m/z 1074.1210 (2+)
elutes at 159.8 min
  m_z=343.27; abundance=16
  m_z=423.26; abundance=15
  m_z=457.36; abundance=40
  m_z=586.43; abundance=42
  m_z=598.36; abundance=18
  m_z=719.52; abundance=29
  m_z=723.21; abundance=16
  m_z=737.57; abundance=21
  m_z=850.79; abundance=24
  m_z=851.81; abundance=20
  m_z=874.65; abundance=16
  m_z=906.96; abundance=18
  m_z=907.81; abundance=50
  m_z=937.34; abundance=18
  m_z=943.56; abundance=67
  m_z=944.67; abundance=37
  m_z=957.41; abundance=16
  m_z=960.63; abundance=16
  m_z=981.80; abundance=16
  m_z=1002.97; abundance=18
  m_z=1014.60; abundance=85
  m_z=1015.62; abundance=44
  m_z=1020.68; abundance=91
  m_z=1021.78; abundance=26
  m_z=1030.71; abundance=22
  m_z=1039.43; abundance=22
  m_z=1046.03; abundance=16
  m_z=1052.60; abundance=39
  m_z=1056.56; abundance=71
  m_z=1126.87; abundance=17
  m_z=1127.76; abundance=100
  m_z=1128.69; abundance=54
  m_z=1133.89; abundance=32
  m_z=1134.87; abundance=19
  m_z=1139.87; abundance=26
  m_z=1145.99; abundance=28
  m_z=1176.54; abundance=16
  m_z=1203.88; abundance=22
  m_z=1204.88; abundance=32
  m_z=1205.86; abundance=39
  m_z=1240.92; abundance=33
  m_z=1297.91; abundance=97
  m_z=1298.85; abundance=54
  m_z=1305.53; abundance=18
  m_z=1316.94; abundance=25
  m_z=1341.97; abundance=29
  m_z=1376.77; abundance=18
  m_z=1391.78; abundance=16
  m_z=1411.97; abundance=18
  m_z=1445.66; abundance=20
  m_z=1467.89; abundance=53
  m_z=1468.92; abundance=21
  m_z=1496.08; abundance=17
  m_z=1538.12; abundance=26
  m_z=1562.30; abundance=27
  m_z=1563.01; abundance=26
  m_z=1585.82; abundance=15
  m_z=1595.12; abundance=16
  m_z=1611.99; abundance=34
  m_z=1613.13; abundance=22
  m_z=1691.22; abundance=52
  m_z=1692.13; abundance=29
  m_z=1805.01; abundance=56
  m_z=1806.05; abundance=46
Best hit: (+26.02)-IGLILGSGLGILADEIENPVK (85%)
Explained intensity: 63%; Backbone bonds with an ion: 12 of 20; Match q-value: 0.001; Neutral mass: 2146.227 Da
Labelled peaks: 343.27: y(3), 423.26: b(4), 457.36: y(4), 586.43: y(5), 719.52: b(8)-18, 737.57: b(8), 850.79: b(9), 907.81: b(10), 943.56: y(8), 944.67: y(8)+i, 1014.60: y(9), 1015.62: y(9)+i, 1020.68: b(11), 1021.78: b(11)+i, 1127.76: y(10), 1128.69: y(10)+i, 1133.89: b(12), 1134.87: b(12)+i, 1204.88: b(13), 1240.92: y(11), 1297.91: y(12), 1298.85: y(12)+i, 1467.89: y(14), 1468.92: y(14)+i, 1611.99: y(16), 1613.13: y(16)+i, 1691.22: b(17), 1692.13: b(17)+i, 1805.01: b(18), 1806.05: b(18)+i

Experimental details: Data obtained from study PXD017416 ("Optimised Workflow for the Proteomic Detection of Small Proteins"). Organism: Bacillus subtilis subsp. subtilis str. 168. Sample details: strain: 168 trp+; material: cells; extract: trypsin digest; method: LTQ Orbitrap Elite, CID. The protease used was trypsin. The spectra were recorded with CID fragmentation. Fragment masses are of low resolution, good to about 0.5 m/z.